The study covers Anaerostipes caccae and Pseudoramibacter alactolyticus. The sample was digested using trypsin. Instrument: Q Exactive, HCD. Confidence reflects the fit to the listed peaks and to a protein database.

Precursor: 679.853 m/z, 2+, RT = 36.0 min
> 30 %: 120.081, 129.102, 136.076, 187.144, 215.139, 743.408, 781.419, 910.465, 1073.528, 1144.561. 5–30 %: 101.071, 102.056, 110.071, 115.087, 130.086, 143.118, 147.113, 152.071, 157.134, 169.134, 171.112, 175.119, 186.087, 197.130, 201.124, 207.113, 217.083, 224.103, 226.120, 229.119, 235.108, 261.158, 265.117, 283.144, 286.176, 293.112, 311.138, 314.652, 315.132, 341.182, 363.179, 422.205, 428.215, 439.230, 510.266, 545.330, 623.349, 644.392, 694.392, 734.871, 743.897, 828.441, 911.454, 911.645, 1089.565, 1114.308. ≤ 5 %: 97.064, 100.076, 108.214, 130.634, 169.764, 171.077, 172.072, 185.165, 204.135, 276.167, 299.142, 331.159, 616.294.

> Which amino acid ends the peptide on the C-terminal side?
Arginine, R.

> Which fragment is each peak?
175.12  y1
276.17  y2
439.23  y3
510.27  y4
623.35  y5
694.39  y6
781.42  y7
910.47  y8
1073.53  y9
1144.56  y10
215.14  b2
286.18  b3
422.21  y3-NH3
197.13  b2-H2O
187.14  a2
207.11  int. AY-CO
217.08  int. ES
235.11  int. AY
265.12  int. YT
293.11  int. YE
102.06  Imm-E
136.08  Imm-Y

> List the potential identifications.
TLAYESALAYTR
Estimated confidence: 0.99